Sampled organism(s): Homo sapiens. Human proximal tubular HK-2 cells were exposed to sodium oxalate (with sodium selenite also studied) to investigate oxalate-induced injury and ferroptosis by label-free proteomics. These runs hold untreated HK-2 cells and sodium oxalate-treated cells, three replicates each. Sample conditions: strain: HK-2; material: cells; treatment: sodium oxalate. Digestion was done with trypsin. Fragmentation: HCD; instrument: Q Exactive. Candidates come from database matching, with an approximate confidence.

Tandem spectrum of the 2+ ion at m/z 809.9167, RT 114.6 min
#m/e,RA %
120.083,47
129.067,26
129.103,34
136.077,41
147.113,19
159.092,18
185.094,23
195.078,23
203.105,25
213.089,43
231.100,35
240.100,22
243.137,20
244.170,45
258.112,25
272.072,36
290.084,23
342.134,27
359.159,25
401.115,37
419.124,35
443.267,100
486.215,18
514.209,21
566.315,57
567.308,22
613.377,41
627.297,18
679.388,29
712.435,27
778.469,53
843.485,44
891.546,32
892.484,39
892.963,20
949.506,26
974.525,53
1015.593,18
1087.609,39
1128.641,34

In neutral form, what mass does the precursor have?
1617.819 Da [(m/z − 1.00728) × 2].

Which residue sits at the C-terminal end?
Lysine (K).

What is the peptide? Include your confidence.
EC[Carbamidomethyl]EILMMVGLPAAGK (0.99)

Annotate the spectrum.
[(129.103, "y1-H2O"), (147.113, "y1"), (272.072, "b2-H2O"), (290.084, "b2"), (401.115, "b3-H2O"), (419.124, "b3"), (443.267, "y5"), (514.209, "b4-H2O"), (613.377, "y7"), (627.297, "b5-H2O"), (712.435, "y8"), (843.485, "y9"), (974.525, "y10"), (1087.609, "y11")]

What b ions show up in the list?
b2 and b3.

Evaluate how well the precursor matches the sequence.
Theory gives m/z 809.9037; the error is then +16.0 ppm.

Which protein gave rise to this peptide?
Heterogeneous nuclear ribonucleoprotein U-like protein 1 (HNRNPUL1, Q9BUJ2), residues 420 to 434.